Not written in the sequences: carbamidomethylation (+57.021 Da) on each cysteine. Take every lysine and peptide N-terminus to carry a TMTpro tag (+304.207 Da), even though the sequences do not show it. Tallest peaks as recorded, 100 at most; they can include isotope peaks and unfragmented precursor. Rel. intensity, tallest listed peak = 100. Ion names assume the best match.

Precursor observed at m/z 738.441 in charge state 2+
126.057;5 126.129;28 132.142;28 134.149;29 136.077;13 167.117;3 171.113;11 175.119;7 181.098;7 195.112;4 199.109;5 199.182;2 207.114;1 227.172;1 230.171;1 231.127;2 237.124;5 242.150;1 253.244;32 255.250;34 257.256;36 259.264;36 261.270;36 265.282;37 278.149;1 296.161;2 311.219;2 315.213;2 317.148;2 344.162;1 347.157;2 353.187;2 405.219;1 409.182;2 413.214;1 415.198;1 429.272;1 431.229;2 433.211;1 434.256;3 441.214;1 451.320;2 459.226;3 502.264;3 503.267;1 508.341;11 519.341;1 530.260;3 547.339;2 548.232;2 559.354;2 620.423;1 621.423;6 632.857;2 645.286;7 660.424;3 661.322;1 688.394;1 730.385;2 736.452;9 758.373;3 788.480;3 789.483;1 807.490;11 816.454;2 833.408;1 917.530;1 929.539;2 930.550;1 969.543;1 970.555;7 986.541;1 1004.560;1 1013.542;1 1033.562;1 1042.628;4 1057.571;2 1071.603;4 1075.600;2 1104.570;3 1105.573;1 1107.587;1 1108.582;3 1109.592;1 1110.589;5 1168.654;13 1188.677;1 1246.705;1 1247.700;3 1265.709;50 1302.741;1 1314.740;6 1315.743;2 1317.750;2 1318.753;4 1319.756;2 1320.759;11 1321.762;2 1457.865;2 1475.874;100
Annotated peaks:
ion	m/z
y(1)	175.12
y(5)	559.35
y(6)	688.39
y(7)	816.45
y(8)	929.54
y(9)	1042.63
b(1)	434.26
b(2)	547.34
b(3)	660.42
b(4)	788.48
b(5)	917.53
b(6)	1004.56
b(7)	1075.60
b(8)	1188.68
b(6)-18	986.54
b(7)-18	1057.57
a(2)	519.34
prec	1475.87
reporter ion	126.13
reporter ion	132.14
reporter ion	134.15
b(4) iso1	789.48
y(8) iso1	930.55
Possible sequences:
1) ELLQESALIR, strong, 90%
Modified residues: only the fixed ones
Bond coverage: 9 of 9
Measured neutral mass: 1474.867 Da
Stretches of unproven order: none

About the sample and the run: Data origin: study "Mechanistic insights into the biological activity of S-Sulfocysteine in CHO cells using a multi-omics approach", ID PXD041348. Source organism: Cricetulus griseus. Cleavage enzyme: trypsin. Tandem mass spectra were obtained on timsTOF Pro.